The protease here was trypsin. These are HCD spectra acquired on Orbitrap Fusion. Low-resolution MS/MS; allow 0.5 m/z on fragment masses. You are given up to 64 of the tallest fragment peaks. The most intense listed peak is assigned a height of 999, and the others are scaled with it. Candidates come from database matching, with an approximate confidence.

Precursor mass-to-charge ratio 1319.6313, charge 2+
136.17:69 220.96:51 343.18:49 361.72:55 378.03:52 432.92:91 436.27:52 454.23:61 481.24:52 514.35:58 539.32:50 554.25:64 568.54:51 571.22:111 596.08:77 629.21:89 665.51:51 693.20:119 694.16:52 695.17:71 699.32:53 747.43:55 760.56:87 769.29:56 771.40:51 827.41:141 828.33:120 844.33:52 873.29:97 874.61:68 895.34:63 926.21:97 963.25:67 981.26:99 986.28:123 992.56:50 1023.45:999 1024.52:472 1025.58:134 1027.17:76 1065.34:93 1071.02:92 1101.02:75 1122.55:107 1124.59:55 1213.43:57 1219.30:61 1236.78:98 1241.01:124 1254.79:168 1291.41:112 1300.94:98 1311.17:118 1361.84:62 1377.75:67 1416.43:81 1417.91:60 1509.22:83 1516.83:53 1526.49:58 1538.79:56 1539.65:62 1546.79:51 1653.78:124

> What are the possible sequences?
YGLM(ox)DNYLDTTVNVPVGAQGGYFK, 99%

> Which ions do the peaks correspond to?
1023.45 = y10; 1024.52 = y10 M+1; 827.41 = y8; 986.28 = b8; 693.20 = b6-NH3; 571.22 = y5; 1122.55 = y11; 1236.78 = y12; 873.29 = b7; 760.56 = y15-H2O^2; 596.08 = b5; 554.25 = y5-NH3; 514.35 = y4; 769.29 = y15^2; 699.32 = y6; 694.16 = b6-NH3 M+1; 481.24 = b4; 220.96 = b2